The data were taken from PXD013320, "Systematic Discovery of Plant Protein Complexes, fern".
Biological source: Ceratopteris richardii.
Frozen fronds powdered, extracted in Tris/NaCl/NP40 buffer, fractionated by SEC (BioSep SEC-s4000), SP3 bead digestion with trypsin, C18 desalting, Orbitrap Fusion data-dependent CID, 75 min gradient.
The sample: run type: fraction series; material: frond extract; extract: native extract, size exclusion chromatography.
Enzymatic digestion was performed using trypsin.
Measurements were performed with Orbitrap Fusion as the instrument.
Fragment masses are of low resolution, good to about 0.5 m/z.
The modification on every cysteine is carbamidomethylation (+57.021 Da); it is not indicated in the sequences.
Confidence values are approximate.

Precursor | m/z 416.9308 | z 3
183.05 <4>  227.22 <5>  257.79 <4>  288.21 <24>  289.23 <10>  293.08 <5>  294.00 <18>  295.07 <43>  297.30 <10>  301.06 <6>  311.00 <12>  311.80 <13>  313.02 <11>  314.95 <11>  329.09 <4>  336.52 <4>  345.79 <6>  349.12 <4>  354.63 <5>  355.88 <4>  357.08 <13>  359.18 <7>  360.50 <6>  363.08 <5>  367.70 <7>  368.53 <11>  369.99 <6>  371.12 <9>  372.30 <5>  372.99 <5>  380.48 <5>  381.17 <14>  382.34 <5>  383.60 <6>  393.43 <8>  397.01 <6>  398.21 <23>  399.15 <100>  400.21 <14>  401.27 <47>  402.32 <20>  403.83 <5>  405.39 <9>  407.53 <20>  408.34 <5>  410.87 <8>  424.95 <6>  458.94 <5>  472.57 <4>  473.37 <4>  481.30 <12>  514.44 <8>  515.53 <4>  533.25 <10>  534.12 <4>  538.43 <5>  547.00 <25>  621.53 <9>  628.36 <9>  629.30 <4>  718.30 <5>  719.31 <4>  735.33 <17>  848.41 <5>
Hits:
#1 GVTHLLNILIR - near certain
Modifications: none; Elemental formula: C57H101N17O14; Explained intensity: 34%; Backbone bonds with an ion: 7 of 10; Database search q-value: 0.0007; Order taken from the database: T3-L5, I10-R11
Peak annotations: y2+ 288.21, y3+ 401.27, y4+ 514.44, y5+ 628.36, y5++ 314.95, y6++ 371.12, y9++ 547.00, y10+++ 398.21, b6+ 621.53, b6++ 311.00, b7+ 735.33, b7++ 368.53, b8+ 848.41, b8++ 424.95, b9++ 481.30, prec-H2O+++ 410.87, y5+ 13C 629.30